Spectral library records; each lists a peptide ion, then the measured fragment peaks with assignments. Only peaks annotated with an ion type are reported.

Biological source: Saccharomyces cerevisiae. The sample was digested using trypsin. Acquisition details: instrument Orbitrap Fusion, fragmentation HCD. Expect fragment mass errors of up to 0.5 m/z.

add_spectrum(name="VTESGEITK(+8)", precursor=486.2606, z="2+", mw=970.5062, ms2={137.1: (16, "y1-H2O"), 155.1: (15, "y1"), 173.1: (83, "a2"), 183.0: (31, "b2-H2O"), 201.1: (64, "b2"), 238.1: (7, "y2-H2O"), 256.1: (41, "y2"), 312.1: (14, "b3-H2O"), 352.2: (4, "y3-NH3"), 369.2: (28, "y3"), 370.3: (4, "y3 M+1"), 436.8: (11, "y8 2+"), 477.4: (12, "precursor-H2O 2+"), 480.2: (4, "y4-H2O"), 498.3: (11, "y4"), 499.1: (5, "y4 M+1"), 555.3: (13, "y5"), 642.3: (73, "y6"), 643.2: (22, "y6 M+1"), 771.3: (100, "y7"), 772.4: (28, "y7 M+1"), 854.4: (6, "y8-H2O"), 872.4: (81, "y8"), 873.4: (33, "y8 M+1")})
P(correct): 99%

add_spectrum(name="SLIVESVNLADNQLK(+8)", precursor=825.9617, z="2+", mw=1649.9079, ms2={155.1: (13, "y1"), 173.0: (37, "a2"), 183.2: (7, "b2-H2O"), 201.1: (74, "b2"), 314.2: (100, "b3"), 385.2: (11, "a4"), 395.1: (8, "b4-H2O"), 413.3: (39, "b4"), 414.3: (8, "b4 M+1"), 510.2: (22, "y4"), 514.3: (7, "a5"), 546.3: (7, "y10-H2O 2+"), 608.3: (7, "y5-NH3"), 625.3: (21, "y5"), 696.4: (47, "y6"), 697.4: (14, "y6 M+1"), 809.5: (18, "y7"), 906.5: (8, "y8-NH3"), 923.5: (45, "y8"), 924.4: (29, "y8 M+1"), 1022.6: (22, "y9"), 1023.5: (12, "y9 M+1"), 1109.5: (42, "y10"), 1110.5: (31, "y10 M+1")})
P(correct): 99%

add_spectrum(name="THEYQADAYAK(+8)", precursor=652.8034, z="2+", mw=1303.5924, ms2={136.1: (24, "Imm-Y"), 137.1: (26, "y1-H2O"), 155.1: (21, "y1"), 211.1: (13, "a2"), 221.1: (6, "b2-H2O"), 226.1: (23, "y2"), 239.0: (100, "b2"), 350.1: (6, "b3-H2O"), 368.1: (44, "b3"), 369.1: (9, "b3 M+1"), 389.2: (12, "y3"), 460.2: (22, "y4"), 461.1: (6, "y4 M+1"), 503.2: (3, "a4"), 531.2: (7, "b4"), 575.3: (8, "y5"), 576.3: (3, "y5 M+1"), 602.5: (48, "y10 2+"), 644.0: (15, "precursor-H2O 2+"), 646.3: (10, "y6"), 647.3: (3, "y6 M+1"), 659.2: (8, "b5"), 730.3: (4, "b6"), 731.4: (2, "b6 M+1"), 756.3: (3, "y7-H2O"), 757.3: (6, "y7-NH3"), 774.3: (10, "y7"), 775.3: (3, "y7 M+1"), 845.2: (10, "b7"), 846.3: (4, "b7 M+1"), 898.3: (3, "b8-H2O"), 916.3: (15, "b8"), 937.4: (30, "y8"), 938.4: (18, "y8 M+1"), 1048.4: (5, "y9-H2O"), 1066.5: (56, "y9"), 1067.5: (41, "y9 M+1"), 1079.4: (7, "b9")})
P(correct): 99%

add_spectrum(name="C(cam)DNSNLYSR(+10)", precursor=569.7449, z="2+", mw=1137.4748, ms2={132.9: (28, "a1"), 185.1: (100, "y1"), 272.1: (24, "y2"), 276.0: (25, "b2"), 372.1: (9, "b3-H2O"), 390.1: (19, "b3"), 435.2: (53, "y3"), 530.2: (15, "y4-H2O"), 548.2: (22, "y4"), 560.4: (55, "precursor-H2O 2+"), 662.2: (21, "y5"), 663.3: (8, "y5 M+1"), 749.4: (24, "y6"), 846.4: (8, "y7-NH3"), 863.4: (36, "y7"), 864.3: (18, "y7 M+1"), 978.4: (13, "y8"), 979.4: (8, "y8 M+1")})
P(correct): 99%

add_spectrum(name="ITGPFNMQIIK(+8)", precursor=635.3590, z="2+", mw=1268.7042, ms2={120.1: (20, "Imm-F"), 155.0: (34, "y1"), 187.1: (53, "a2"), 197.2: (8, "b2-H2O"), 215.1: (33, "b2"), 254.1: (14, "b3-H2O"), 268.2: (16, "y2"), 369.1: (4, "b4"), 381.2: (9, "y3"), 488.2: (5, "a5"), 500.0: (100, "y8 2+"), 509.3: (9, "y4"), 528.5: (52, "y9 2+"), 578.9: (19, "y10 2+"), 640.4: (10, "y5"), 743.3: (6, "b7-H2O"), 754.4: (28, "y6"), 755.4: (12, "y6 M+1"), 889.4: (5, "b8"), 901.5: (29, "y7"), 902.4: (12, "y7 M+1"), 998.5: (25, "y8"), 999.5: (9, "y8 M+1"), 1055.6: (60, "y9"), 1056.5: (42, "y9 M+1"), 1156.5: (16, "y10"), 1157.6: (10, "y10 M+1")})
P(correct): 99%